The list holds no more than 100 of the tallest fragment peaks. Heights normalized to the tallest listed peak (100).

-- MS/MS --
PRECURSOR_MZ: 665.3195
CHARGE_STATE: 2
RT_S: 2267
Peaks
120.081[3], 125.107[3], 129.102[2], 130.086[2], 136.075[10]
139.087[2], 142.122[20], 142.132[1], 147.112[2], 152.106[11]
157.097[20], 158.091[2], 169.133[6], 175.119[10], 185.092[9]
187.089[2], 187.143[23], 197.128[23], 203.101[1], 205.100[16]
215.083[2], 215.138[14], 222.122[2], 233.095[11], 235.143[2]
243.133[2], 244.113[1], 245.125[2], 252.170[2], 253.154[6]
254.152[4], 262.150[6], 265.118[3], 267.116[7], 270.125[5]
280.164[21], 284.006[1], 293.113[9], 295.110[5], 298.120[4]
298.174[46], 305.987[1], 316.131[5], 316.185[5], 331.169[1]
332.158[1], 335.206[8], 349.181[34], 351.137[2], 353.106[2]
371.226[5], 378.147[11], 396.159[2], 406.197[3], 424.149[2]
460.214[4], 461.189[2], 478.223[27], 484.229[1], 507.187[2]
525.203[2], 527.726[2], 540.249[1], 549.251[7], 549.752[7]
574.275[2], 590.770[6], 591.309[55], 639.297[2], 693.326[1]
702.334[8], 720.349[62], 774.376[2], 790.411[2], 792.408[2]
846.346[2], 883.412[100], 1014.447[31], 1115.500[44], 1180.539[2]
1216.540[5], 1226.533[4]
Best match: LTTMYELESSR
Match confidence: very high, 99%
Chemical formula: C56H92N14O21S
Calculated mass: 1328.6282 Da
Cleavages seen: 10 of 10
Organism: Homo sapiens
Peak labels:
immonium Y 136.075
y1-NH3 158.091
y1 175.119
int(TT-H2O) 185.092
a2 187.143
b2-H2O 197.128
int(TT) 203.101
int(TM-CO) 205.100
int(TM-H2O) 215.083
b2 215.138
int(TM) 233.095
int(EL) 243.133
y2-NH3 245.125
y2 262.150
int(YE-CO) 265.118
int(MY-CO) 267.116
int(YE) 293.113
int(MY) 295.110
b3-H2O 298.174
b3 316.185
y3-H2O 331.169
y3-NH3 332.158
y3 349.181
int(TMY-H2O) 378.147
int(TMY) 396.159
int(YEL) 406.197
int(MYE) 424.149
y4-H2O 460.214
y4 478.223
int(TMYE) 525.203
y9-H2O^2+ 549.251
y9-H2O^2+ isotope 549.752
y5-NH3 574.275
y5 591.309
y6-H2O 702.334
y6 720.349
y7 883.412
y8 1014.447
y9 1115.500
y10 1216.540

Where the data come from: The sample under study is from Homo sapiens. Frag. method: HCD.